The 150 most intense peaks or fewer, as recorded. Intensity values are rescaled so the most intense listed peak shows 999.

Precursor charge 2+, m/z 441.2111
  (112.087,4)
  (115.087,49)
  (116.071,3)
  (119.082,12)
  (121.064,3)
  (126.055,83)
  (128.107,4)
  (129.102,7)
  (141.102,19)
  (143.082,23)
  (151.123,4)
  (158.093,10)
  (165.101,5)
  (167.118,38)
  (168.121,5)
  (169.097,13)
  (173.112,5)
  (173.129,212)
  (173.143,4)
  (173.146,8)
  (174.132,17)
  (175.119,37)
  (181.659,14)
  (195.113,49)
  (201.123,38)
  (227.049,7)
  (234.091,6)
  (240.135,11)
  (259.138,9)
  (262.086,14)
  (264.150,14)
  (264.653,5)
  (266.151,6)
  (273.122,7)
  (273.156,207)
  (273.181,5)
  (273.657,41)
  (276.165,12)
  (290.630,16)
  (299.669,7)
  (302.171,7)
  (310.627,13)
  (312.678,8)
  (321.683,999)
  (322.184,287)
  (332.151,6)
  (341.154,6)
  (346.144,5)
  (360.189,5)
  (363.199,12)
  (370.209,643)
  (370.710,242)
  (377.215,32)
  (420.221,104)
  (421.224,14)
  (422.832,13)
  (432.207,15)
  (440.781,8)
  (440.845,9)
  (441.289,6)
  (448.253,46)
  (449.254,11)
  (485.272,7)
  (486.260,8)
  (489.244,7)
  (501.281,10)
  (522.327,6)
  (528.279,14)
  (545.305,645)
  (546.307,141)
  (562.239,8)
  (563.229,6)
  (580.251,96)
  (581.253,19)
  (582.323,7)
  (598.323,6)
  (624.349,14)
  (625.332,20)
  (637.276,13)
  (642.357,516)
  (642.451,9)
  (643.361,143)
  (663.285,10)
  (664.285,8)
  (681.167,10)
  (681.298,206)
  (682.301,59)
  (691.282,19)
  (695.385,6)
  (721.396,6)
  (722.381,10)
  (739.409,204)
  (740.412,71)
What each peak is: 112.087 imm. R-17, 158.093 y1-17, 173.129 a2, 174.132 a2+i, 175.119 y1, 201.123 b2, 259.138 y2-17, 276.165 y2, 290.630 y5(2+), 302.171 b3, 332.151 y6-18(2+), 341.154 y6(2+), 363.199 y3, 420.221 y4, 421.224 y4+i, 432.207 parent-18(2+), 562.239 y5-18, 563.229 y5-17, 580.251 y5, 581.253 y5+i, 663.285 y6-18, 664.285 y6-18+i, 681.298 y6, 682.301 y6+i
Best hit: SLTC(+57.02)GSTR - 99%
Formula: C33H60N12O14S; Monoisotopic mass: 880.4073 Da; Precursor mass error: +0.4 ppm; Matched intensity: 16%; Backbone bonds with an ion: 6 of 7; From protein: Probable conserved membrane protein (Rv0361, O06311); Species: Mycobacterium tuberculosis

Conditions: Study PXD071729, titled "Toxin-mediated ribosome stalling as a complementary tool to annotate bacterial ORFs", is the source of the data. Source organism: Mycobacterium tuberculosis H37Rv. Proteins were subjected to digestion with trypsin. Recorded on Orbitrap Eclipse.